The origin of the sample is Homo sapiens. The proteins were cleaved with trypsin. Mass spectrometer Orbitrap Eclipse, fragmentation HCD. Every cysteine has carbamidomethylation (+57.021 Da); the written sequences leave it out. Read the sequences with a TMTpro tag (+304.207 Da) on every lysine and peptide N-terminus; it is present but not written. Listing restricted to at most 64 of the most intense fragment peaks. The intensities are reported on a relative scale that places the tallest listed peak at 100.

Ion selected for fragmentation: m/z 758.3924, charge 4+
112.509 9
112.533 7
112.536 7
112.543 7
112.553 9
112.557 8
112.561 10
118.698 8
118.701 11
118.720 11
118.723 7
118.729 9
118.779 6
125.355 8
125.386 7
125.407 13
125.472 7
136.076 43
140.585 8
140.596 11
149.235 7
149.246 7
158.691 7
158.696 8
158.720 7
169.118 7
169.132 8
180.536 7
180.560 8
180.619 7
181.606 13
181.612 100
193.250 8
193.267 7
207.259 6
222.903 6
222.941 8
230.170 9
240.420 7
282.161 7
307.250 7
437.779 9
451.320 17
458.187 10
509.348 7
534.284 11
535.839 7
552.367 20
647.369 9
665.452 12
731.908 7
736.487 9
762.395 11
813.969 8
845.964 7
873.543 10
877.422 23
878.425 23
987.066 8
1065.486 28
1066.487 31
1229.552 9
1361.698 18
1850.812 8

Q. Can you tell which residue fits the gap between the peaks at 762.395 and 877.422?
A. Spacing 115.027 -> aspartate (D), residue mass 115.027.

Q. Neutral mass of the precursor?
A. That works out to 3029.540 Da: (m/z − 1.00728) × 4.

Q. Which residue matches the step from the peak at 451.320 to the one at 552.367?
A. gap=101.047; residue=threonine (T); residue mass=101.048

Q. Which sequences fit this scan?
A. DNLDDMGYIVENDVIM(+15.99)HALTK - 0.95

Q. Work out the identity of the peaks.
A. [(136.076, "immonium Y"), (451.320, "y1"), (458.187, "internal NLDD"), (534.284, "b2"), (552.367, "y2"), (647.369, "b3"), (665.452, "y3"), (736.487, "y4"), (762.395, "b4"), (873.543, "y5"), (877.422, "b5"), (878.425, "b5 13C"), (1065.486, "b7"), (1066.487, "b7 13C")]

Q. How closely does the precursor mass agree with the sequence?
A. The m/z should be 758.3907 in theory, so the error is +2.3 ppm.

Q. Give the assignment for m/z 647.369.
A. The annotation at m/z 647.369 is b3, which stands for the first 3 residues (DNL), charge 1+.

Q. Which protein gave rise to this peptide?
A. Ubiquinone biosynthesis monooxygenase COQ6, mitochondrial (COQ6, Q9Y2Z9), residues 134 to 154.